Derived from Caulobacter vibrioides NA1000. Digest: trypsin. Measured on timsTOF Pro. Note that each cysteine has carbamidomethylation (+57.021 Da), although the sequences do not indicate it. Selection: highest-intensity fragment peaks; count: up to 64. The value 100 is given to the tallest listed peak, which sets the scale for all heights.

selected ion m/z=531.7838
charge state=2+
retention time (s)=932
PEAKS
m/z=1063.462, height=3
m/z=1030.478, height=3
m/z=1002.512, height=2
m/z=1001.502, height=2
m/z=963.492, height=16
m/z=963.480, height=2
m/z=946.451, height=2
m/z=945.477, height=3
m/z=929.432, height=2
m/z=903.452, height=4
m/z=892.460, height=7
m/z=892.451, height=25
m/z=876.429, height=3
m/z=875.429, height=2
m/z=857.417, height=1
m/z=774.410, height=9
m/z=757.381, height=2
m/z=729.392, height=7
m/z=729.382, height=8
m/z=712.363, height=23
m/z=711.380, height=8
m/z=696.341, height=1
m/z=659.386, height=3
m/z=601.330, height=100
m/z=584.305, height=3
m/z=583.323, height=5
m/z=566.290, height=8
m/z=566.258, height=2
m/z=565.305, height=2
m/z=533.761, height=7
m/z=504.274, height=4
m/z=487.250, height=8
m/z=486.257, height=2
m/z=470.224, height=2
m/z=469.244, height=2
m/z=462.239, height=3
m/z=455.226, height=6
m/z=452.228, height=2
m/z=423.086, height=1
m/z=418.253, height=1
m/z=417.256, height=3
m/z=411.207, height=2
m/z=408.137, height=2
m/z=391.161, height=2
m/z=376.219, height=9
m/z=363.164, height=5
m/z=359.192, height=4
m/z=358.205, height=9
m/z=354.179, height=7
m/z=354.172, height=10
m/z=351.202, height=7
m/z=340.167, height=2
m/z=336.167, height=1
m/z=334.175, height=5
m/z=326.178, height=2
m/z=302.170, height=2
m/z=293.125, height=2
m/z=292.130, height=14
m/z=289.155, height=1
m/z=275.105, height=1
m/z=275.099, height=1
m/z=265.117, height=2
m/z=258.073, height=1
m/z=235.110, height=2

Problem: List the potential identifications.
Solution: VAYQPQQTK, 0.99

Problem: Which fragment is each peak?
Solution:
- y5, 601.330
- y7, 892.451
- y6-NH3, 712.363
- y8, 963.492
- YQ internal, 292.130
- y3-H2O, 358.205
- y3, 376.219
- y6-H2O, 711.380
- y4-NH3, 487.250
- QPQ internal, 354.179
- y6, 729.392
- PQQT internal, 455.226
- AYQ internal, 363.164
- y5-H2O, 583.323
- b3, 334.175
- y4, 504.274
- y3-NH3, 359.192
- y5-NH3, 584.305
- b4, 462.239
- y8-H2O, 945.477
- y8-NH3, 946.451
- y7-NH3, 875.429

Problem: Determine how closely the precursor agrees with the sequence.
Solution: From the calculated m/z, 531.7826, an error of +2.3 ppm follows.

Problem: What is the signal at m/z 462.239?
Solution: It is b4 at m/z 462.239: the first 4 residues (VAYQ), charge 1+.

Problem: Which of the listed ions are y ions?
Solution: y3, y4, y5, y6, y7 and y8.